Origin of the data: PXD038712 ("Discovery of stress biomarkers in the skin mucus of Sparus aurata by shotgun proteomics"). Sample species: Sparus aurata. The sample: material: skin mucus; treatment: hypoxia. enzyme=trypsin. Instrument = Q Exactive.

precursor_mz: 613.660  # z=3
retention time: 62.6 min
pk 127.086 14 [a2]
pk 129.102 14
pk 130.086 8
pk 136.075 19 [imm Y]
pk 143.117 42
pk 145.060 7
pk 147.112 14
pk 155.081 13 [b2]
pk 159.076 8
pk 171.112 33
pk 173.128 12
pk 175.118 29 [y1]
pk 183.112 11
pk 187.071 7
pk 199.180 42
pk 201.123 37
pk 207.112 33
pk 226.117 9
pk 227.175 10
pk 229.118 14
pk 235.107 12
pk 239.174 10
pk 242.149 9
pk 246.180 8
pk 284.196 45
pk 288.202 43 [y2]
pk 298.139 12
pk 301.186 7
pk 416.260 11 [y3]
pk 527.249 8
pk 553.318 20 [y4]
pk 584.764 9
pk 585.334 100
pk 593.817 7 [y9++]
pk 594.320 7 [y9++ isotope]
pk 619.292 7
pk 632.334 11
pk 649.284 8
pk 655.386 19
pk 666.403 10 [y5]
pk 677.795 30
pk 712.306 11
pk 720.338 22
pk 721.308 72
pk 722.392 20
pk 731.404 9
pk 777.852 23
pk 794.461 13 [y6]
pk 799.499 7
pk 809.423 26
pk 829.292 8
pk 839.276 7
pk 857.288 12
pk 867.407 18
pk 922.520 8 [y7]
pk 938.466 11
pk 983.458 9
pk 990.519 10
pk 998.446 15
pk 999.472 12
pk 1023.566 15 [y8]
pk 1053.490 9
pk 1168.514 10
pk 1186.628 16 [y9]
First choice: GPQEAAVYTQQIHQLR - 0.90
PTMs: none | Elemental formula: C80H127N25O25 | Calculated mass: 1837.9435 Da | Intensity explained: 20% | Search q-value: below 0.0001 | Order not shown by the fragments: G1-P2, Q3-V7
Probably mixed in: GIIISGEDDESHPAEIR (3+), giving 171.11 is b2, 284.20 is b3, 585.33 is y5, 722.39 is y6, 809.42 is y7, 938.47 is y8, 1053.49 is y9, 1168.51 is y10